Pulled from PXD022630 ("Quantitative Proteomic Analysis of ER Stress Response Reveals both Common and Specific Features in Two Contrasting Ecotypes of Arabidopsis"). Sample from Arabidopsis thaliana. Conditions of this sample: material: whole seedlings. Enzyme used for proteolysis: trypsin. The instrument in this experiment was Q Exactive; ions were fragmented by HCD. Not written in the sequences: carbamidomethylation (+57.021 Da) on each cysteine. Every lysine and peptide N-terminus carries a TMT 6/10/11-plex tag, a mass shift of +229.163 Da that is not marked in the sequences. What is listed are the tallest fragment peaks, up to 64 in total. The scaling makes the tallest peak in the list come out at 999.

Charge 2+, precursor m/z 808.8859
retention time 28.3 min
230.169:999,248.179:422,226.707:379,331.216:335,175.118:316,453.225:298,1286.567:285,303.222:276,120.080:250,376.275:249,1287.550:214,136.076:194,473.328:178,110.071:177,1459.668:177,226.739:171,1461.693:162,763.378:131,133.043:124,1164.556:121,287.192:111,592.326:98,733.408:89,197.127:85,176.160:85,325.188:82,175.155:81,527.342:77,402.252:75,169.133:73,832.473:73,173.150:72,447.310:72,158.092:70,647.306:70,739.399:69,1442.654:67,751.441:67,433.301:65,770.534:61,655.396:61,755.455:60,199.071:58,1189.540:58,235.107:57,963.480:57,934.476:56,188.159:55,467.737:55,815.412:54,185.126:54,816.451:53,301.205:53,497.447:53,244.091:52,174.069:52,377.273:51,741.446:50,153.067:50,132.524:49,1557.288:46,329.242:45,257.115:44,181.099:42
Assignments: 175.12 y1 +R, 453.23 y3 +FM, 1286.57 y10, 331.22 b1 +T, 527.34 b3 +PV, 655.40 b4 +Q, 815.41 b5 +C, 1164.56 b8 +YAD, 1442.65 b10 +FM, 158.09 y1-NH3, 303.22 a1, 325.19 int(PVQ), 120.08 imm(F), 133.04 imm(C(cam)), 136.08 imm(Y), 230.17 cleaved tag, 1287.55 y10 isotope
Top hit: TPVQCYADFMR
Conf.: 99%
Modified residues: only the fixed ones; Mass error: -7.2 ppm; Matched intensity: 46%; Cleavages seen: 6 of 10; Precursor neutral mass: 1615.757 Da